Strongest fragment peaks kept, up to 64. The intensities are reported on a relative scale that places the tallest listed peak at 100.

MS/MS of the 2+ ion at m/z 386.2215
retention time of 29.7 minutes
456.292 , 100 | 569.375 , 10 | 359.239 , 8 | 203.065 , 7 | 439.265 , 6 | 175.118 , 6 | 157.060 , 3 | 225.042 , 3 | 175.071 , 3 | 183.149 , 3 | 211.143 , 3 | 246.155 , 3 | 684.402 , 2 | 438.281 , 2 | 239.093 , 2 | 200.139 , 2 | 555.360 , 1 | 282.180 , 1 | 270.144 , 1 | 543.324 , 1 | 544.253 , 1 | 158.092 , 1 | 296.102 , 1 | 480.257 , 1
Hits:
  SDIPLAR (firm)
Explained intensity: 90%; Protein: Homoserine kinase (thrB, P65228); Order not shown by the fragments: none
Assigned peaks: 175.118 [y1 +R], 246.155 [y2 +A], 359.239 [y3 +L], 456.292 [y4 +P], 569.375 [y5 +I], 684.402 [y6 +D], 203.065 [b2 +SD], 158.092 [y1-NH3], 438.281 [y4-H2O], 439.265 [y4-NH3], 175.071 [a2], 183.149 [int IP-CO], 211.143 [int IP], 282.180 [int PLA]

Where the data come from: The sample originates from Staphylococcus aureus. Recorded for this sample: extract: insoluble protein fraction, trypsin digest. The enzyme used for digestion was trypsin. The mass spectrometer used for acquisition was Q Exactive.